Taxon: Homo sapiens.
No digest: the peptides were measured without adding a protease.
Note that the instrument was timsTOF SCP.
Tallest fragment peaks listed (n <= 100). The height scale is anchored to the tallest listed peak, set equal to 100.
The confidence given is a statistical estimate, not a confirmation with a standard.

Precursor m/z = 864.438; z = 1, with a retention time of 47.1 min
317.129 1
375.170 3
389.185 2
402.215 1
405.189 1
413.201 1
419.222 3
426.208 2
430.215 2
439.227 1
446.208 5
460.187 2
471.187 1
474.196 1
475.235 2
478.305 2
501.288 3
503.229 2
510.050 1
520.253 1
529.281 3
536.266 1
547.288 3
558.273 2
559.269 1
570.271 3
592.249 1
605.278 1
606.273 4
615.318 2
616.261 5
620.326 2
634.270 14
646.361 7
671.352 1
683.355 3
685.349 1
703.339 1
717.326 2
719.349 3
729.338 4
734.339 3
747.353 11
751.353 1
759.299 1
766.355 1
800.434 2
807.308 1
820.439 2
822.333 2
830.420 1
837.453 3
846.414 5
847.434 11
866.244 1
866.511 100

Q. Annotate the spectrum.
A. y6 547.288, y7 646.361, b4 375.170, b5 446.208, b6 503.229, b7 634.270, b8 747.353, b6-CH4SO 439.227, b7-CH4SO 570.271, b7-H2O 616.261, b8-CH4SO 683.355, b8-H2O 729.338, a6 475.235, a7 606.273, a8 719.349, precursor-CH4SO 800.434, precursor-H2O 846.414, int(GAGM) 317.129

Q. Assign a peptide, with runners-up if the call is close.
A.
- AM[Oxidation]VGAGMLV - 99%

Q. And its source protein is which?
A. Growth hormone-inducible transmembrane protein (GHITM, Q9H3K2), residues 169 to 177.